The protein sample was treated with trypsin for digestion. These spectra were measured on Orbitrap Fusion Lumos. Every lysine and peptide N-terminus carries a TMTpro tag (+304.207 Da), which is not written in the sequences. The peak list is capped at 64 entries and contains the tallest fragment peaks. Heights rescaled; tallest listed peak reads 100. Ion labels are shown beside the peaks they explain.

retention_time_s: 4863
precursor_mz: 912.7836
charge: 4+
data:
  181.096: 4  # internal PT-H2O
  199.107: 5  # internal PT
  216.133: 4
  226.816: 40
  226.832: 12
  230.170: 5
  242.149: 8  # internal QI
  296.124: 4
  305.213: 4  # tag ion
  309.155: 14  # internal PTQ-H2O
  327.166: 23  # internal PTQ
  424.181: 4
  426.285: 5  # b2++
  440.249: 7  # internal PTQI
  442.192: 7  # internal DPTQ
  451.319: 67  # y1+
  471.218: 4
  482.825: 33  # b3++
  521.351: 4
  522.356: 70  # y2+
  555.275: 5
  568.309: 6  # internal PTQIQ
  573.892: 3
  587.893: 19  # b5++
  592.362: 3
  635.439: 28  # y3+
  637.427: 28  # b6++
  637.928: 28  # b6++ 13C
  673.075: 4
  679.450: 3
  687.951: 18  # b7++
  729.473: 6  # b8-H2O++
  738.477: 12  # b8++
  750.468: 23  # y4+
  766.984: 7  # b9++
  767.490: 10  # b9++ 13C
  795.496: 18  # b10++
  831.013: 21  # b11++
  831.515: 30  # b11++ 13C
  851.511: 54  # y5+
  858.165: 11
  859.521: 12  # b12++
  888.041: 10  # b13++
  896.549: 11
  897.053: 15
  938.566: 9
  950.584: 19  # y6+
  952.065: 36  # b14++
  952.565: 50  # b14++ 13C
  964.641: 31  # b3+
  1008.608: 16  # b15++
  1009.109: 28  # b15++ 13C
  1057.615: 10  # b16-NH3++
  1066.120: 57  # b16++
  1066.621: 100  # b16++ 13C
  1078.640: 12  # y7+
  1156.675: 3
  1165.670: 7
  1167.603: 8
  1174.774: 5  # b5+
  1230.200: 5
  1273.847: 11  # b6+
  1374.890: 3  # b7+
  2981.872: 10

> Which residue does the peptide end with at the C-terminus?
Lysine, symbol K.

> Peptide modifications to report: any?
No, none to report.

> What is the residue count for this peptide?
The peptide has 27 residues.

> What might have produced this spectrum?
NKIPLVTTGGAGGQIDPTQIQVTDLAK, 0.99